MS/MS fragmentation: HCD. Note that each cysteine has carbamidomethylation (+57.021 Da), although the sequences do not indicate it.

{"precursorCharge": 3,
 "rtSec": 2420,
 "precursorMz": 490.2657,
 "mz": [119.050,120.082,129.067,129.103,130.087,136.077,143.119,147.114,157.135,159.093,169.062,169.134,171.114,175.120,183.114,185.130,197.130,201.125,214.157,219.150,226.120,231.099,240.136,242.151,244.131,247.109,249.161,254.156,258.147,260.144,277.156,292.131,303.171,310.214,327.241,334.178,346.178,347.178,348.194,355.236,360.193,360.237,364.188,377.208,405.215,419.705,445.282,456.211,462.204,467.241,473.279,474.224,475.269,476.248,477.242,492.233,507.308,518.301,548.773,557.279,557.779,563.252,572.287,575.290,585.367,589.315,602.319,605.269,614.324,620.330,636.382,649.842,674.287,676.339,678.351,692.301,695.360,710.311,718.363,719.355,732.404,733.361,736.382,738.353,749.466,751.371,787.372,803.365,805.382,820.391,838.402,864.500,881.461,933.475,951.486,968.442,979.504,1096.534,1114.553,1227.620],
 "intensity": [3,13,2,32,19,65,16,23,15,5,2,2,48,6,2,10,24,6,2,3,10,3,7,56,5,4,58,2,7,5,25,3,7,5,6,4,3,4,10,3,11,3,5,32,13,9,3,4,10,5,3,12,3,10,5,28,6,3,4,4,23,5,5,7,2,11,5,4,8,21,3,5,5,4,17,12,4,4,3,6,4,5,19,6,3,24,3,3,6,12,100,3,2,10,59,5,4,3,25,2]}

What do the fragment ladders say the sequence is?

From precursor m/z 490.2657 and charge 3+, the neutral mass comes to 1467.775 Da.

y series | from C-terminus | start H2O + H+ (19.018):
y1 147.114: +128.096 = K
y3 377.208: +230.094 = possibly E + T, or M + V
y4 492.233: +115.025 = D
y5 620.330: +128.097 = K
y6 751.371: +131.041 = M
y7 838.402: +87.031 = S
y8 951.486: +113.084 = L/I
y9 1114.553: +163.067 = Y
Step from the last y ion to MH+: 354.23 = a stretch that the mass alone does not identify

We read the b series from the N-terminus, starting from a proton (1.007):
b2 171.114: +170.107 = possibly A + V, or G + L/I
b3 242.151: +71.037 = A
b4 355.236: +113.085 = L/I
b5 518.301: +163.065 = Y

Putting the steps together: <170.107>ALYLSMKD<230.094>K. This is not a full sequence. L stands for leucine or isoleucine, which have the same mass.

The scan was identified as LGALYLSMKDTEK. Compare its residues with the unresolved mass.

LG weighs 170.106, for the gap of 170.107.
TE weighs 230.090, for the gap of 230.094.
The whole peptide comes to 1467.764 Da, against 1467.775 measured.

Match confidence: 99%
Assigned peaks:
129.067,int(GA)
129.103,y1-H2O
130.087,y1-NH3
136.077,imm(Y)
143.119,a2
147.114,y1
157.135,int(AL-CO)
171.114,b2
183.114,int(LS-H2O)
185.130,int(AL)
201.125,int(LS)
214.157,a3
231.099,int(TE)
242.151,b3
244.131,int(KD)
249.161,int(LY-CO)
258.147,y2-H2O
260.144,int(MK)
277.156,int(LY)
327.241,a4
346.178,int(YLS-H2O)
347.178,int(SMK)
348.194,int(ALY)
355.236,b4
364.188,int(YLS)
377.208,y3
405.215,int(GALY)
419.705,y7^2
462.204,int(SMKD)
467.241,y8-H2O^2
474.224,y4-H2O
476.248,y8^2
492.233,y4
518.301,b5
548.773,y9-H2O^2
557.779,y9^2
602.319,y5-H2O
614.324,y10^2
620.330,y5
649.842,y11^2
678.351,y12^2
733.361,y6-H2O
751.371,y6
820.391,y7-H2O
838.402,y7
933.475,y8-H2O
951.486,y8
1096.534,y9-H2O
1114.553,y9